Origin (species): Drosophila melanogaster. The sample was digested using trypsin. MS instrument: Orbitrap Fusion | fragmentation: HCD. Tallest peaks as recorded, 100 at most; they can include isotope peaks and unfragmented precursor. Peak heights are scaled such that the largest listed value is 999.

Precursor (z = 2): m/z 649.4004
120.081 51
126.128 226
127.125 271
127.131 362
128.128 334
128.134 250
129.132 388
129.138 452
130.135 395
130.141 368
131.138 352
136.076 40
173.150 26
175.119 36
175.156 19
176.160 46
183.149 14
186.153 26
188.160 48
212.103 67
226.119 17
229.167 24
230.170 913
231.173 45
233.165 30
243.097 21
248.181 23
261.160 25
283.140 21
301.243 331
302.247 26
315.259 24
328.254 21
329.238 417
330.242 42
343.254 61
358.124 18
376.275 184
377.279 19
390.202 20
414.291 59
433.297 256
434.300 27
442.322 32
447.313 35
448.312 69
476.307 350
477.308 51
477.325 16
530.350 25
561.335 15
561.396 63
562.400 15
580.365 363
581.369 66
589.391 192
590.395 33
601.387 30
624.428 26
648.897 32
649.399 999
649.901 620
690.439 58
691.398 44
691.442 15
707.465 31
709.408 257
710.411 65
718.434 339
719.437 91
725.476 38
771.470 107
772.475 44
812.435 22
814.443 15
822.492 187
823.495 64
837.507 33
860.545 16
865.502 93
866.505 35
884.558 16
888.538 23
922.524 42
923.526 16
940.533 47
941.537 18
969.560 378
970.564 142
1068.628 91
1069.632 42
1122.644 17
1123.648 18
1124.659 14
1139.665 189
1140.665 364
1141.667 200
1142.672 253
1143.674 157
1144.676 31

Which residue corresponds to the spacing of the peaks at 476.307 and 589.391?
A residue mass of 113.084, that of leucine or isoleucine (L/I), matches the observed gap of 113.084.

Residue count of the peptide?
It has 7 residues.

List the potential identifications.
(tmt)-VFLEFGK(tmt) (firm)

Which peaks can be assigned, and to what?
  120.081 F immonium
  126.128 reporter ion
  127.125 reporter ion
  127.131 reporter ion
  128.128 reporter ion
  128.134 reporter ion
  129.132 reporter ion
  129.138 reporter ion
  130.135 reporter ion
  130.141 reporter ion
  131.138 reporter ion
  230.170 tag ion
  231.173 tag ion 13C
  233.165 int. FL-CO
  261.160 int. FL
  301.243 a1
  302.247 a1 13C
  329.238 b1
  330.242 b1 13C
  376.275 y1
  377.279 y1 13C
  390.202 int. FLE
  433.297 y2
  434.300 y2 13C
  448.312 a2
  476.307 b2
  477.308 b2 13C
  561.396 a3
  562.400 a3 13C
  580.365 y3
  581.369 y3 13C
  589.391 b3
  590.395 b3 13C
  649.399 p++
  649.901 p++ 13C
  690.439 a4
  691.398 y4-H2O
  691.442 a4 13C
  709.408 y4
  710.411 y4 13C
  718.434 b4
  719.437 b4 13C
  822.492 y5
  823.495 y5 13C
  837.507 a5
  865.502 b5
  866.505 b5 13C
  922.524 b6
  923.526 b6 13C
  969.560 y6
  970.564 y6 13C

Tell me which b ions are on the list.
b1, b2, b3, b4, b5 and b6.